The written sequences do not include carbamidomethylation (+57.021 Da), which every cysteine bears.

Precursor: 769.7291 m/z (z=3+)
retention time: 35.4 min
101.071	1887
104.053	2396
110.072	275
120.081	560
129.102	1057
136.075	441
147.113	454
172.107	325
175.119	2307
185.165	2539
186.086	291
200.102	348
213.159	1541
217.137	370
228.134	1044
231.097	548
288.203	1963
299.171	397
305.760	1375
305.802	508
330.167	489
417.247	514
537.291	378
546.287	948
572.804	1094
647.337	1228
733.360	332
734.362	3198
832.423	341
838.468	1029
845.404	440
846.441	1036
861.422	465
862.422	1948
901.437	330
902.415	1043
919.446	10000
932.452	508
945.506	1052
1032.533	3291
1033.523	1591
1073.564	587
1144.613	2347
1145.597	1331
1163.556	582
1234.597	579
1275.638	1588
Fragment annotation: 175.119 y1; 288.203 y2; 417.247 y3; 546.287 y4; 647.337 y5; 734.362 y6; 862.422 y7; 919.446 y8; 1032.533 y9; 1163.556 y10; 1234.597 y11; 213.159 b2; 846.441 b7; 945.506 b8; 1073.564 b9; 537.291 b9++; 1144.613 b10; 572.804 b10++; 1275.638 b11; 845.404 y7-NH3; 901.437 y8-H2O; 902.415 y8-NH3; 185.165 a2; 172.107 int. QA-CO; 186.086 int. GQ; 200.102 int. QA; 228.134 int. VQ; 231.097 int. TE; 299.171 int. VQA; 101.071 Imm-Q; 104.053 Imm-M; 136.075 Imm-Y
ID: LVQYRGEVQAMLGQSTEELR (99%)
Modified residues: none
Calculated mass: 2306.1689 Da
Intensity explained: 82%
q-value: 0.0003
Source protein: Apolipoprotein E (APOE, P02649)
Position in protein: 133-152
Organism: Homo sapiens
Neutral mass: 2306.165 Da

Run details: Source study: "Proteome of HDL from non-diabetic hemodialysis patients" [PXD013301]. The material is from Homo sapiens. Recorded for this sample: material: HDL from plasma; clinical group: hemodialysis, non-diabetic. For digestion, trypsin was used. MS instrument: Q Exactive.